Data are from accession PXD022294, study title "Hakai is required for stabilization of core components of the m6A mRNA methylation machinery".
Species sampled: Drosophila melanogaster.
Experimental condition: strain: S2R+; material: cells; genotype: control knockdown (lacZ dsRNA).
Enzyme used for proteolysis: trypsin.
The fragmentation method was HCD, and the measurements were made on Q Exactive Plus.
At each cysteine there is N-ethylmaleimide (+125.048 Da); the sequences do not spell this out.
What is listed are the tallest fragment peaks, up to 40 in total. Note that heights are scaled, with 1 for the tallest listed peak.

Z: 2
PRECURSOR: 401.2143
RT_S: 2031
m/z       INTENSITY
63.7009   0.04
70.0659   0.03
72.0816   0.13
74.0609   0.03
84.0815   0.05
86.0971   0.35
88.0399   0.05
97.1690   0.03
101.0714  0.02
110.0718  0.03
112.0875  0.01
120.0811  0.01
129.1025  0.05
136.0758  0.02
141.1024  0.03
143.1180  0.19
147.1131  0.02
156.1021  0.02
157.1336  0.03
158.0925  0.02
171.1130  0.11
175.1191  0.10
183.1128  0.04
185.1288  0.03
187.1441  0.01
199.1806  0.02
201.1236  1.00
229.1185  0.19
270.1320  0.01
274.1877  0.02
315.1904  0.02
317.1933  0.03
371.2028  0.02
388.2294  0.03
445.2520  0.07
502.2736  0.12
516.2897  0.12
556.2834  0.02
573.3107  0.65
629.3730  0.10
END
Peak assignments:
175.1191  y1 +R
274.1877  y2 +V
388.2294  y3 +N
502.2736  y4 +N
573.3107  y5 +A
229.1185  b2 +DI
158.0925  y1-NH3
371.2028  y3-NH3
556.2834  y5-NH3
88.0399  a1
201.1236  a2
157.1336  int(IA-CO)
185.1288  int(IA)
72.0816  immonium V
86.0971  immonium L/I
112.0875  immonium R-NH3
What it could be:
1. DIANNVR: confident, 99%
Chemical formula: C32H56N12O12 | Intensity explained: 72% | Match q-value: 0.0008 | Neutral mass: 800.414 Da | Stretches of unproven order: D1-I2
Likely interfering peptide: AVIAQAAR (2+, m/z 400.24): b2 171.1130, y3 317.1933, y4 445.2520, y5 516.2897, y6 629.3730